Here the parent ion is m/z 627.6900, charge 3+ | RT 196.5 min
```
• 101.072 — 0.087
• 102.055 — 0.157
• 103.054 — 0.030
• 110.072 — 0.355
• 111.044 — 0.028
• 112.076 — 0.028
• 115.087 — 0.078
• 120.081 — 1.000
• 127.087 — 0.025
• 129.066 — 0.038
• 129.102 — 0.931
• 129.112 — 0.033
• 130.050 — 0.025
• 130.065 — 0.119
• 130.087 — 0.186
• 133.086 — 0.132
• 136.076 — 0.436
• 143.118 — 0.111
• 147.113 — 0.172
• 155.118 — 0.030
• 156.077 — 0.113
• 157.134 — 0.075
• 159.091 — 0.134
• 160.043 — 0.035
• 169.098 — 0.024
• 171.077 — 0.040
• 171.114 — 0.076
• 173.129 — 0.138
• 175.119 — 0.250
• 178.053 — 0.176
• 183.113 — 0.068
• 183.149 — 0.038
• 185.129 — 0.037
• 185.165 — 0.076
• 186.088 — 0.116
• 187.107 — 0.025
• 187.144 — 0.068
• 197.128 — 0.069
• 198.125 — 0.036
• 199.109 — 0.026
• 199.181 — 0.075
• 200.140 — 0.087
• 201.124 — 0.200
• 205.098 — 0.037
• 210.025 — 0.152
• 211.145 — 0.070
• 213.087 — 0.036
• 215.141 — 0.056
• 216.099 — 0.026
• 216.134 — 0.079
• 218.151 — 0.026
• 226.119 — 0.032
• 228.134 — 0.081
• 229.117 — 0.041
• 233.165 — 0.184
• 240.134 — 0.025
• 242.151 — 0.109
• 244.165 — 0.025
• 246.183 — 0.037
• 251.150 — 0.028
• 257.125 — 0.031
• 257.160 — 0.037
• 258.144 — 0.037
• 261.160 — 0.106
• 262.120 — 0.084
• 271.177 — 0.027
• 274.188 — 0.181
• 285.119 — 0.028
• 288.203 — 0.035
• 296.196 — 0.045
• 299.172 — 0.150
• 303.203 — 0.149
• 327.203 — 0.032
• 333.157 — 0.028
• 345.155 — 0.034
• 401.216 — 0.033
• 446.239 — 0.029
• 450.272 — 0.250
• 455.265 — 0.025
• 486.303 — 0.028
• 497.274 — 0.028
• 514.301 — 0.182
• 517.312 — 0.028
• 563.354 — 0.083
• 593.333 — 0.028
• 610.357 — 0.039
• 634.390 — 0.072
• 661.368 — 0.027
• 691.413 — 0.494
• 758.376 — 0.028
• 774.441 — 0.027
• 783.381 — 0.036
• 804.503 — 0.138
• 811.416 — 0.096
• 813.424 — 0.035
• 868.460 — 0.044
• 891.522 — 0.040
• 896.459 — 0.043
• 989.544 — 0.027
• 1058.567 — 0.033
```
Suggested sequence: SKANIIFNTSLGAIFGVK picked at isotope +1
Chance of being right: 0.80
Other possibilities: SKANIIFN[Deamidated]TSLGAIFGVK [0.10]
The extra dalton could be deamidation or an isotope peak.
From protein: Sulfide:quinone oxidoreductase, mitochondrial (SQOR, Q9Y6N5) | Species: Homo sapiens
Explained peaks (best match): 120.08 -> imm. F, 129.10 -> y1-H2O+, 130.09 -> y1-NH3+, 147.11 -> y1+, 198.13 -> b2-H2O+, 199.11 -> b2-NH3+, 216.13 -> b2+, 240.13 -> int(SLG-H2O), 242.15 -> int(LGA), 246.18 -> y2+, 258.14 -> int(SLG), 299.17 -> int(ANI), 303.20 -> y3+, 401.22 -> b4+, 450.27 -> y4+, 486.30 -> a5+, 497.27 -> b5-NH3+, 514.30 -> b5+, 563.35 -> y5+, 610.36 -> b6-NH3+, 634.39 -> y6+, 691.41 -> y7+, 774.44 -> b7+, 804.50 -> y8+, 891.52 -> y9+, 989.54 -> b9+, 1058.57 -> b10-H2O+

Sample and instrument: Derived from Homo sapiens. Recorded for this sample: material: peripheral blood mononuclear cells; treatment: inflammatory stimulation; extract: cytoplasmic protein fraction; method: Q Exactive, shotgun LC-MS/MS. Digest: trypsin. How were the ions fragmented? By HCD.